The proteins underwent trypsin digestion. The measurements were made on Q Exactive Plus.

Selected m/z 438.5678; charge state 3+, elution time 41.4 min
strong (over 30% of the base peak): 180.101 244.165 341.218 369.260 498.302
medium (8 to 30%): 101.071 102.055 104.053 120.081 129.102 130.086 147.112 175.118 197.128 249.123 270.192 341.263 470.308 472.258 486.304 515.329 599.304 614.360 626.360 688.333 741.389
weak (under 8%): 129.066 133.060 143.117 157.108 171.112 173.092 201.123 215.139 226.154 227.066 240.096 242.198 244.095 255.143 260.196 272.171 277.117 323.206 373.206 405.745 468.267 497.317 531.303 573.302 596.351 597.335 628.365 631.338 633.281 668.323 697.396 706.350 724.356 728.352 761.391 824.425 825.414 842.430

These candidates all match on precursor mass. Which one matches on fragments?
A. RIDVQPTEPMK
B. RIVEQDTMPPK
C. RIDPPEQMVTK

The answer is B.

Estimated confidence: 99%
Peaks accounted for:
101.071,imm Q
102.055,imm E
104.053,imm M
129.102,y1-H2O+
130.086,y1-NH3+
147.112,y1+
171.112,y3++
226.154,y2-H2O+
242.198,a2+
244.165,y2+
270.192,b2+
323.206,y3-H2O+
341.218,y3+
341.263,a3+
369.260,b3+
470.308,a4+
472.258,y4+
498.302,b4+
573.302,y5+
626.360,b5+
688.333,y6+
724.356,b6-NH3+
741.389,b6+
824.425,b7-H2O+
825.414,b7-NH3+
842.430,b7+